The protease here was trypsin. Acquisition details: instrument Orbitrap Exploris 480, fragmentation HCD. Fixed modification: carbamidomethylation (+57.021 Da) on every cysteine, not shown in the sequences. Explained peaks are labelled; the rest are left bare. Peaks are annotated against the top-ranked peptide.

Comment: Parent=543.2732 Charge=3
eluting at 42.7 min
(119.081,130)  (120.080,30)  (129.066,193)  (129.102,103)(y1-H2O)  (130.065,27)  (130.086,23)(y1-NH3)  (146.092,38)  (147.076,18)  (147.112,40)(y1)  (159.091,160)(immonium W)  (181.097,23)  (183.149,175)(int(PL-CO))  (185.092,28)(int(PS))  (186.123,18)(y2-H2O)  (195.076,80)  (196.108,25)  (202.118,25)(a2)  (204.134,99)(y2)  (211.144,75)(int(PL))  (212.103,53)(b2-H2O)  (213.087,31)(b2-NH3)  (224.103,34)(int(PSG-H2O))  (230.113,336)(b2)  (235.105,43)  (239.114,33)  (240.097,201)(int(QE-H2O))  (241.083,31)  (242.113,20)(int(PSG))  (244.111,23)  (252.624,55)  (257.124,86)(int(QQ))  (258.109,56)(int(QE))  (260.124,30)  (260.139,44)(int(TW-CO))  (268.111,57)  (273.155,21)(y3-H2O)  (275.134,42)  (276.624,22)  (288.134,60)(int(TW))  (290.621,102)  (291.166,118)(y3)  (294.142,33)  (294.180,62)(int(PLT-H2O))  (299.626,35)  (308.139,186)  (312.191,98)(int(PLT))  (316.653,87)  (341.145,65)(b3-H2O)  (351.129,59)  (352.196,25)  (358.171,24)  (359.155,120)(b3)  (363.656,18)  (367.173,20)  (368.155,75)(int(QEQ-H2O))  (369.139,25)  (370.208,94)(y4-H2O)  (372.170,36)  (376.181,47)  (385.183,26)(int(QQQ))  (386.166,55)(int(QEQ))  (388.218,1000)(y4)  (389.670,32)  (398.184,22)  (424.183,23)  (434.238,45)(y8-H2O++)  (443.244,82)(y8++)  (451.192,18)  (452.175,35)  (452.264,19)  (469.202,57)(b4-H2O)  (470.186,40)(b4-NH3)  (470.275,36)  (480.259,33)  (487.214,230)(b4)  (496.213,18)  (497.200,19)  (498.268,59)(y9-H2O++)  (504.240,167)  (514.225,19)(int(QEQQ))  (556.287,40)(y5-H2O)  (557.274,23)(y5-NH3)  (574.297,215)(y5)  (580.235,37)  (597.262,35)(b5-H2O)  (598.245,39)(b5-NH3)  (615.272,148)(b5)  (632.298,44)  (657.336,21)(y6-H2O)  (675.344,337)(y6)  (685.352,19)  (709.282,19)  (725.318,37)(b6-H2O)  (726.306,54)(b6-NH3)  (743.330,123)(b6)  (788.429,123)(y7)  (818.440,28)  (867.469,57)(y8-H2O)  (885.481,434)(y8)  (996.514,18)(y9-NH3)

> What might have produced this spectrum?
TQEQQQPLTWPSGK
Confidence in the match: 99%

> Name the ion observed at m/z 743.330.
You are looking at b6 at m/z 743.330, which corresponds to the first 6 residues (TQEQQQ), charge 1+.

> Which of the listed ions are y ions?
y1, y2, y3, y4, y5, y6, y7 and y8.

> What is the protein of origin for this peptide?
11S globulin (HID58_036973, A0ABQ8C9A8, Brassica napus), residues 194 to 207 (shared; other genes: 2).

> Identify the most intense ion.
The ion at m/z 388.218 is y4, corresponding to the last 4 residues (PSGK), charge 1+.